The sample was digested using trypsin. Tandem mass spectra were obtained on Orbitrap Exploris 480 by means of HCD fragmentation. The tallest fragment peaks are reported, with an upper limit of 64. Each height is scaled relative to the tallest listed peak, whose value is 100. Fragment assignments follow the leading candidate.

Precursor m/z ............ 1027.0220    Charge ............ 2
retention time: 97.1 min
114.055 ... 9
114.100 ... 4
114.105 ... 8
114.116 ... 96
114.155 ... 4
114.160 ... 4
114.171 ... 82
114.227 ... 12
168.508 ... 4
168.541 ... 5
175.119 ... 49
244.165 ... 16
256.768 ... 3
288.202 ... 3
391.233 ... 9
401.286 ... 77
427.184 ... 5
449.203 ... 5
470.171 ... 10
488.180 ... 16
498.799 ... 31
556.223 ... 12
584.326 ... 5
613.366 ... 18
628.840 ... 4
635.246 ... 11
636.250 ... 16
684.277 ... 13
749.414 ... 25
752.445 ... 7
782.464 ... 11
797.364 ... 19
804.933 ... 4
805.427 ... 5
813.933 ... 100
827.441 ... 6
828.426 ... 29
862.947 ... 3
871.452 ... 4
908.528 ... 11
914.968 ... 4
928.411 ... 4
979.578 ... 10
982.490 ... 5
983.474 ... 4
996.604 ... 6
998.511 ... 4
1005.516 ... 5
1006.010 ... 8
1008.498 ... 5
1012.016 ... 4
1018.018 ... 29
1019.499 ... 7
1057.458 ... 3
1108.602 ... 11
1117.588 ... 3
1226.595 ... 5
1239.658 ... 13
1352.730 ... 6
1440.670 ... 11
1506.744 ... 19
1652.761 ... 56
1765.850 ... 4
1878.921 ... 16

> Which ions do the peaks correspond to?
{"175.119": "y1", "288.202": "y2", "401.286": "y3", "613.366": "y5", "996.604": "y9", "498.799": "y9++", "628.840": "y11++", "749.414": "y13++", "813.933": "y14++", "871.452": "y15++", "914.968": "y16++", "427.184": "b4", "556.223": "b5", "684.277": "b6", "797.364": "b7", "928.411": "b8", "1057.458": "b9", "1440.670": "b13", "1652.761": "b15", "1765.850": "b16", "1878.921": "b17", "752.445": "y6-NH3", "908.528": "y8-NH3", "979.578": "y9-NH3", "1108.602": "y10-NH3", "1239.658": "y11-NH3", "1352.730": "y12-NH3", "804.933": "y14-H2O++", "805.427": "y14-NH3++", "862.947": "y15-NH3++", "1018.018": "precursor-H2O++"}

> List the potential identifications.
1. [-17.0265]-QLSDEQLMEAGVRPDLIR (0.99)

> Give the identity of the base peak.
The ion at m/z 813.933 is y14++, corresponding to the last 14 residues (EQLMEAGVRPDLIR), charge 2+.

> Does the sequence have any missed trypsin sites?
No missed cleavages.

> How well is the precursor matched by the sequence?
Since the calculated m/z is 1027.0228, the error works out to -0.8 ppm.